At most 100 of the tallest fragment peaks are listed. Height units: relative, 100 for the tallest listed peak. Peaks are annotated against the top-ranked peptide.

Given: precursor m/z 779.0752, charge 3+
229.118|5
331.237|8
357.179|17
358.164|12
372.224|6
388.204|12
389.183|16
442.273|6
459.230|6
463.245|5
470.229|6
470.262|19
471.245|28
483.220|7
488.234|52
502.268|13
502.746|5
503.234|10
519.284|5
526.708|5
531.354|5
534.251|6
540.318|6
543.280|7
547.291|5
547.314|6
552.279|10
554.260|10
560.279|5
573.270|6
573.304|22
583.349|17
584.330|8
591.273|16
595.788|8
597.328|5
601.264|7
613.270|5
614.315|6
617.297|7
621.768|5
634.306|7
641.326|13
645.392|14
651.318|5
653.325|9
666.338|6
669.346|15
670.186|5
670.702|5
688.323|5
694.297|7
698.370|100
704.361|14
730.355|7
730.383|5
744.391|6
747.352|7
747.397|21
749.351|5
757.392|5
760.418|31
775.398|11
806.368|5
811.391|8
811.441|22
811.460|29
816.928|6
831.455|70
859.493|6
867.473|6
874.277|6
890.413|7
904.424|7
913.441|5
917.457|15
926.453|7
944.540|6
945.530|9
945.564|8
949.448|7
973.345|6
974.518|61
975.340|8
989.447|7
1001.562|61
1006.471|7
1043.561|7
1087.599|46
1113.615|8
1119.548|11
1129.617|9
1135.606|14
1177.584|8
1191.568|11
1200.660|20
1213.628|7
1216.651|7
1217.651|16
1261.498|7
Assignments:
y3: 331.237
internal GLAD: 357.179
internal PYQ: 389.183
internal PYQI: 502.268
y5: 531.354
b5-H2O: 573.270
internal PYQIA: 573.304
b5: 591.273
y6: 645.392
b6: 704.361
internal PYQIAC(+71.04): 747.352
b7-H2O: 757.392
y7: 760.418
b7: 775.398
y8: 831.455
y9: 944.540
b8: 949.448
b9-NH3: 989.447
y10: 1001.562
b9: 1006.471
b10: 1119.548
y11: 1129.617
y12: 1216.651
Top hit: TTPYQIAC(+71.04)GISQGLADNTVIAK, 99%
PTMs: propionamide on C8
Calculated monoisotopic mass: 2334.1889 Da
Intensity explained: 29%
Protein: Threonine--tRNA ligase 1, cytoplasmic (TARS1, P26639)
Location: 100-121
Organism: Homo sapiens
Residues whose order the peaks leave open: T1-Q5, T18-V19, I20-K22

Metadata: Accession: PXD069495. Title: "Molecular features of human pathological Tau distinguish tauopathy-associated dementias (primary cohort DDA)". Origin (species): Homo sapiens. Sample conditions: material: cerebral cortex; clinical group: chronic traumatic encephalopathy; extract: sarkosyl-insoluble fraction. Protein cleavage by trypsin. Spectra were acquired on timsTOF Pro.